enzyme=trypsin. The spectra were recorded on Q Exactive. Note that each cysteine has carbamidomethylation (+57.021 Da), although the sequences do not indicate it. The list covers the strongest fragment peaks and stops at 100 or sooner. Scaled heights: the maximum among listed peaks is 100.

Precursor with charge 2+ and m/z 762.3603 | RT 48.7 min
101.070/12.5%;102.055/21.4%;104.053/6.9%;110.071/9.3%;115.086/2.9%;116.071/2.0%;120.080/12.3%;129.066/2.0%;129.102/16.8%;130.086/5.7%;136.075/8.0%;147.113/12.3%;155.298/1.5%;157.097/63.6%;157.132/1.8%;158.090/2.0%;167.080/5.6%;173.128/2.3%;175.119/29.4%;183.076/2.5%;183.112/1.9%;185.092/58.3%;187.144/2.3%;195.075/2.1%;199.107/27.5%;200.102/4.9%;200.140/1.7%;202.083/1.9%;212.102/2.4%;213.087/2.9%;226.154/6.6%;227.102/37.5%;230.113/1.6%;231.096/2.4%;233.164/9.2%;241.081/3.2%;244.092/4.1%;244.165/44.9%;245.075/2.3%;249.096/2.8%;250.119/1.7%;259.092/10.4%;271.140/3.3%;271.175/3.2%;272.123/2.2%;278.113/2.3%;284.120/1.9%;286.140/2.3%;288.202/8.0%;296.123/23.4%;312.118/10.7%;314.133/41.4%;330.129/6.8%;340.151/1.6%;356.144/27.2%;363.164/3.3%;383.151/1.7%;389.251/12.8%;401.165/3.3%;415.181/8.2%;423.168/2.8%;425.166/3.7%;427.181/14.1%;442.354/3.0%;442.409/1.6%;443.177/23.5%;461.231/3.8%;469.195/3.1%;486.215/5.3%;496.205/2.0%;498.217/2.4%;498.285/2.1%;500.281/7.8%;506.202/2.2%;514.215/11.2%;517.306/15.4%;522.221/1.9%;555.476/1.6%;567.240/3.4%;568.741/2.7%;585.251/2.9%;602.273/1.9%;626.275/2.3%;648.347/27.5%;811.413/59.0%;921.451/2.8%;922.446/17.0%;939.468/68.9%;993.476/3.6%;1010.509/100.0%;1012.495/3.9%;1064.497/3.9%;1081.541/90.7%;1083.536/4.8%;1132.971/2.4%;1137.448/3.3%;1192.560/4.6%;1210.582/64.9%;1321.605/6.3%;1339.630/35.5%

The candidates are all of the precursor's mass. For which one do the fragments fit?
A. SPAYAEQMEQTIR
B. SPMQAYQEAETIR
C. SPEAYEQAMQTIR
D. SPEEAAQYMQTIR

D, sequence SPEEAAQYMQTIR.

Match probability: 99%
Fragment matches: 175.119 y1; 288.202 y2; 389.251 y3; 517.306 y4; 648.347 y5; 811.413 y6; 939.468 y7; 1010.509 y8; 1081.541 y9; 1210.582 y10; 1339.630 y11; 185.092 b2; 314.133 b3; 443.177 b4; 514.215 b5; 585.251 b6; 158.090 y1-NH3; 271.175 y2-NH3; 500.281 y4-NH3; 921.451 y7-H2O; 922.446 y7-NH3; 461.231 y7-H2O++; 993.476 y8-NH3; 1321.605 y11-H2O; 167.080 b2-H2O; 296.123 b3-H2O; 425.166 b4-H2O; 496.205 b5-H2O; 567.240 b6-H2O; 157.097 a2; 286.140 a3; 415.181 a4; 486.215 a5; 199.107 int PE-CO; 200.102 int AQ; 212.102 int QT-H2O; 227.102 int PE; 230.113 int QT; 231.096 int EE-CO; 241.081 int EE-H2O; 259.092 int EE; 271.140 int AAQ; 272.123 int EAA; 312.118 int EEA-H2O; 330.129 int EEA; 356.144 int PEE; 363.164 int AQY; 401.165 int EEAA; 423.168 int QYM; 427.181 int PEEA; 498.217 int PEEAA; 626.275 int PEEAAQ; 101.070 imm Q; 102.055 imm E; 104.053 imm M; 136.075 imm Y